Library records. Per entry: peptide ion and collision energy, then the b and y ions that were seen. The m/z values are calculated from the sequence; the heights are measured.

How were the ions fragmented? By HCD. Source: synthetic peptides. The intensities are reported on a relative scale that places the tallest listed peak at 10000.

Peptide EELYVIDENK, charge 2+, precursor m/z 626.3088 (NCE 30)
147.113	3994 (y1)
259.092	7065 (b2)
261.156	1908 (y2)
359.193	635 (y6(2+))
372.177	3611 (b3)
390.198	1674 (y3)
440.724	683 (y7(2+))
505.225	4382 (y4)
535.240	478 (b4)
618.309	9478 (y5)
634.308	1143 (b5)
717.378	10000 (y6)
880.441	6255 (y7)
993.525	2776 (y8)

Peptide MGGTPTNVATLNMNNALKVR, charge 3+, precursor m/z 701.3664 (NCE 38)
175.119	4331 (y1)
189.069	6304 (b2)
246.091	7188 (b3)
274.187	2534 (y2)
347.138	1672 (b4)
402.282	3701 (y3)
515.366	2479 (y4)
530.290	774 (y9(2+))
586.404	2932 (y5)
586.832	485 (y10(2+))
672.874	649 (y12(2+))
700.446	3032 (y6)
779.430	533 (y14(2+))
814.489	6211 (y7)
878.480	611 (y16(2+))
945.530	4902 (y8)
1059.573	10000 (y9)
1172.657	4832 (y10)
1273.704	5957 (y11)
1344.742	6284 (y12)
1443.810	740 (y13)

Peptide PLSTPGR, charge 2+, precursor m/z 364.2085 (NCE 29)
175.119	3254 (y1)
211.144	1670 (b2)
298.176	402 (b3)
329.193	2625 (y3)
430.241	843 (y4)
517.273	10000 (y5)
630.357	6802 (y6)

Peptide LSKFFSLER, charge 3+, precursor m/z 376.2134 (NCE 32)
175.119	4475 (y1)
201.123	782 (b2)
209.126	133 (y3(2+))
252.642	46 (y4(2+))
304.162	4314 (y2)
326.177	21 (y5(2+))
329.218	111 (b3)
399.711	19 (y6(2+))
417.246	3066 (y3)
463.758	465 (y7(2+))
476.287	433 (b4)
504.278	5811 (y4)
507.274	244 (y8(2+))
623.355	108 (b5)
651.346	6416 (y5)
710.387	64 (b6)
798.414	10000 (y6)
926.509	33 (y7)

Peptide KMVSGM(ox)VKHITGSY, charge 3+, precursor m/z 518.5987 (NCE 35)
182.081	10000 (y1)
260.143	581 (b2)
269.113	2905 (y2)
326.135	521 (y3)
359.211	785 (b3)
427.182	386 (y4)
446.243	348 (b4)
503.265	630 (b5)
507.765	889 (b9(2+))
564.307	628 (b10(2+))
614.831	663 (b11(2+))
643.341	729 (b12(2+))
647.827	841 (y12(2+))
650.300	289 (b6)
677.325	398 (y6)
686.857	1130 (b13(2+))
713.347	804 (y13(2+))
749.368	398 (b7)
805.420	469 (y7)
877.463	391 (b8)
1014.522	428 (b9)
1195.578	301 (y11)

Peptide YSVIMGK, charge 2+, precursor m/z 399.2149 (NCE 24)
147.113	396 (y1)
204.134	2257 (y2)
251.103	3022 (b2)
274.167	137 (y5(2+))
317.683	70 (y6(2+))
335.175	3997 (y3)
350.171	314 (b3)
448.259	3784 (y4)
463.255	162 (b4)
547.327	7144 (y5)
634.359	10000 (y6)

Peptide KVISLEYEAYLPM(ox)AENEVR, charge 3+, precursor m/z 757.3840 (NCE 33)
175.119	1855 (y1)
228.171	157 (b2)
274.187	653 (y2)
341.255	274 (b3)
403.230	301 (y3)
481.224	9023 (y8(2+))
517.273	1660 (y4)
517.282	1660 (b9(2+))
537.766	375 (y9(2+))
541.371	589 (b5)
646.315	905 (y5)
670.413	951 (b6)
717.353	4180 (y6)
833.477	1279 (b7)
864.388	1553 (y7)
865.391	367 (y14(2+))
961.441	10000 (y8)
1033.556	5645 (b9)
1074.525	359 (y9)
1196.620	3064 (b10)
1309.704	743 (b11)